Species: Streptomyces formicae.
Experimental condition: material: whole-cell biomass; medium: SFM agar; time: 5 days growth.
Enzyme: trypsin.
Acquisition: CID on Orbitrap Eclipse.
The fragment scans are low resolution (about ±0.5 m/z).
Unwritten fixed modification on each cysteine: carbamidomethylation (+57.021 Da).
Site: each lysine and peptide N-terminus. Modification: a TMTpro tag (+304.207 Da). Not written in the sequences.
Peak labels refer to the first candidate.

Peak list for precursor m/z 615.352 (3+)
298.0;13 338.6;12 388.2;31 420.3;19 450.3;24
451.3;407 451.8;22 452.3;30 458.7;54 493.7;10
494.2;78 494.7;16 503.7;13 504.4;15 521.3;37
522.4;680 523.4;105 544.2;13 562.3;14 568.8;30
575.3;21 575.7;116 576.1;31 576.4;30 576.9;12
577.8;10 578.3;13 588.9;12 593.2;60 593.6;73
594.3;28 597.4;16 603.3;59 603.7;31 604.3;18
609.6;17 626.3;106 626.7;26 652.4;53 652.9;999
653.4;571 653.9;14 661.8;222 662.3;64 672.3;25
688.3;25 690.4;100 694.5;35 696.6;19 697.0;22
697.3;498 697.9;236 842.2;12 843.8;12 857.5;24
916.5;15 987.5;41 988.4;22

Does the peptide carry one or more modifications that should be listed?
No reportable modification.

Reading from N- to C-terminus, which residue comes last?
K = lysine.

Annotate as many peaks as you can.
- 451.3: y1 +K
- 522.4: y2 +A
- 694.5: y4 +TA
- 857.5: y5 +Y
- 603.3: b3 +ANL
- 690.4: b4 +S
- 916.5: b6 +PE
- 458.7: b6 2+
- 987.5: b7 +A
- 494.2: b7 2+
- 575.7: b8 2+ +Y
- 626.3: b9 2+ +T
- 661.8: b10 2+ +A
- 697.3: b11 2+ +A
- 568.8: y8-H2O 2+
- 672.3: b4-H2O
- 652.9: b10-H2O 2+
- 688.3: b11-H2O 2+
- 523.4: y2 iso1
- 988.4: b7 iso1

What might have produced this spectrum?
ANLSPEAYTAAK
Match confidence: 99%